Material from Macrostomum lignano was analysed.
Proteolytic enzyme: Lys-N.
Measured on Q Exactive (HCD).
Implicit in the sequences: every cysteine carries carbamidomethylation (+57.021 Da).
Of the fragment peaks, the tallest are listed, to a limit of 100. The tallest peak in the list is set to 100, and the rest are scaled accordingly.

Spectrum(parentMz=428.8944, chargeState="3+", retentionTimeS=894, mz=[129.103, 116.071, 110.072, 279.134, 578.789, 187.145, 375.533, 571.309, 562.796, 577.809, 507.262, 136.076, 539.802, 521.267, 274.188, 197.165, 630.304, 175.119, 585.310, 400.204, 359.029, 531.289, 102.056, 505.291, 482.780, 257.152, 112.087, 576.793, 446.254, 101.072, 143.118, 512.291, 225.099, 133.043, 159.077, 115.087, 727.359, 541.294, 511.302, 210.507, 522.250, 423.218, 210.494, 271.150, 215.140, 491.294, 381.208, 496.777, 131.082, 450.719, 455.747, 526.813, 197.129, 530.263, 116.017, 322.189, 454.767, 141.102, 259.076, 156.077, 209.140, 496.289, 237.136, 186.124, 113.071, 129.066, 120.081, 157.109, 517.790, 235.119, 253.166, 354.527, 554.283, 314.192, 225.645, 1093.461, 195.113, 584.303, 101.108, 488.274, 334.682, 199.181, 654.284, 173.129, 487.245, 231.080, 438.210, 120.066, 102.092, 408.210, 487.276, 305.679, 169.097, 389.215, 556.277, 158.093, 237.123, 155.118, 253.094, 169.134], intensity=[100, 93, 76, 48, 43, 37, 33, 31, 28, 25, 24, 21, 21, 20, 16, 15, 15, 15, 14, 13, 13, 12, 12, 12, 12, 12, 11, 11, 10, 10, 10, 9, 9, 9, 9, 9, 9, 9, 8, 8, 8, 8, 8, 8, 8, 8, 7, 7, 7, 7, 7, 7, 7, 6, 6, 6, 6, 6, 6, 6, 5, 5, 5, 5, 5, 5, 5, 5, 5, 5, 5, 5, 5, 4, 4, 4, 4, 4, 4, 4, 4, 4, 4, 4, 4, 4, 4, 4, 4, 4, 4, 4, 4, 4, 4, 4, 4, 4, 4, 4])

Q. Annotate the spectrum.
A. 116.071 y1 +P, 630.304 y5, 727.359 y6 +P, 522.250 y8^2 +RC, 578.789 y9^2 +I, 454.767 b7^2, 505.291 b8^2 +T, 585.310 b9^2 +C, 541.294 b4-NH3, 271.150 b4-NH3^2, 446.254 b7-NH3^2, 496.289 b8-H2O^2, 496.777 b8-NH3^2, 576.793 b9-NH3^2, 101.108 a1, 423.218 precursor-NH3^3, 112.087 immonium R-NH3, 133.043 immonium C(cam)

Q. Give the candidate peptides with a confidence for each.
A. KIRCPPRTCP
Certainty: 99%